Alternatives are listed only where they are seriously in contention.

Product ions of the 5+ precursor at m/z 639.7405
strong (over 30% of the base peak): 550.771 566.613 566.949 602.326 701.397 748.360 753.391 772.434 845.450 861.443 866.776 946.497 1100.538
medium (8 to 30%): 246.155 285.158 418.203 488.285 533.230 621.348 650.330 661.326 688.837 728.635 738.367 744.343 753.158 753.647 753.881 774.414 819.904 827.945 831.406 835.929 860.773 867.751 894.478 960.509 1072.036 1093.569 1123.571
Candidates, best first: {"GQVLAKPGSITPHTHFTAEVYVLSKDEGGR": "very likely"}
PTMs: none | Chemical formula: C142H224N40O44 | Theoretical neutral mass: 3193.6520 Da | Precursor error: +4.4 ppm | Order not shown by the fragments: G1-V3, L4-K6, P7-T11, P12-H15, F16-V20, E27-R30
Peak identities: 418.203 (y(4)) | 533.230 (y(5)) | 661.326 (y(6)) | 748.360 (y(7)) | 861.443 (y(8)) | 960.509 (y(9)) | 1123.571 (y(10)) | 835.929 (y(15)(2+)) | 1072.036 (y(19)(2+)) | 866.776 (y(24)(3+)) | 285.158 (b(3)) | 845.450 (b(24)(3+)) | 753.391 (y(14)-18(2+)) | 753.881 (y(14)-17(2+)) | 827.945 (b(16)-17(2+))
Likely interfering peptide: RIEVGKENTTIIDGAGEAVNIEAR/4 at m/z 639.59, with 246.155 (y(2)) | 488.285 (y(4)) | 602.326 (y(5)) | 701.397 (y(6)) | 772.434 (y(7))

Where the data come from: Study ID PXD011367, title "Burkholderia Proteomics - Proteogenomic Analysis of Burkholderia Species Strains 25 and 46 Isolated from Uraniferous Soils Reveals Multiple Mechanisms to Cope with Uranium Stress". The sample material stems from Burkholderia sp. H5.7(2011). Sample details: strain: SRS-46; genome: SAMN08567954; material: cells; treatment: untreated (no uranium); dose: 0 µM uranium; time: 1 day; medium: 4 M medium with 0.04% yeast extract. Peptides were generated by digestion with trypsin. Instrument used: Q Exactive.